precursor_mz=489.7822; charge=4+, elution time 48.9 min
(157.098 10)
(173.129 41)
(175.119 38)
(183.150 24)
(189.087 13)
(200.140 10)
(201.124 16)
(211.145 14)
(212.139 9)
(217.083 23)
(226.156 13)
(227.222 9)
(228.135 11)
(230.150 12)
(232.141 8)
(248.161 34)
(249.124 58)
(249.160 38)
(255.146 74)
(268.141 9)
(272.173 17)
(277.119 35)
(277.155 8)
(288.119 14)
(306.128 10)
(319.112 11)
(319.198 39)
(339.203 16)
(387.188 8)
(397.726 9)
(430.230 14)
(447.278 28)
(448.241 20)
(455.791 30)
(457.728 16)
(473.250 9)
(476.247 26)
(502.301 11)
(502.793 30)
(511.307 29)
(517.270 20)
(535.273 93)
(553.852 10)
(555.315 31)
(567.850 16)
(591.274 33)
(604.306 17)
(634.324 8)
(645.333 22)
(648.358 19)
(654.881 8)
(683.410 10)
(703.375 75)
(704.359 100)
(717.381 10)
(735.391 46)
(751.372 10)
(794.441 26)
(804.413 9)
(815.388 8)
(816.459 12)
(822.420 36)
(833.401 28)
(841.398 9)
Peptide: KPETVKPLQISSLSEATK [high, 99%]
Modified residues: none | Elemental formula: C86H150N22O29 | Precursor error: +3.0 ppm | Cleavages seen: 12 of 17 | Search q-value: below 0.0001 | Order not shown by the fragments: K1-P2, E3-V5, P7-L8, T17-K18
Peak labels: 226.156 (b2), 230.150 (y2-H2O), 248.161 (y2), 268.141 (y5^2), 288.119 (int(SEA)), 319.198 (y3), 339.203 (int(PLQ)), 430.230 (y4-H2O), 447.278 (b8^2), 448.241 (y4), 502.301 (b9-H2O^2), 502.793 (b9-NH3^2), 511.307 (b9^2), 535.273 (y5), 555.315 (b5), 567.850 (b10^2), 648.358 (y6), 654.881 (b12^2), 683.410 (b6), 717.381 (y7-H2O), 735.391 (y7), 804.413 (y8-H2O), 822.420 (y8)
Likely interfering peptide: FELDTAER (2+, m/z 490.74): 175.119 (y1), 277.119 (b2), 476.247 (y4), 591.274 (y5), 704.359 (y6), 833.401 (y7)

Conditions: The biological material was derived from Danio rerio. Digestion protease: trypsin. Fragmentation mode: HCD.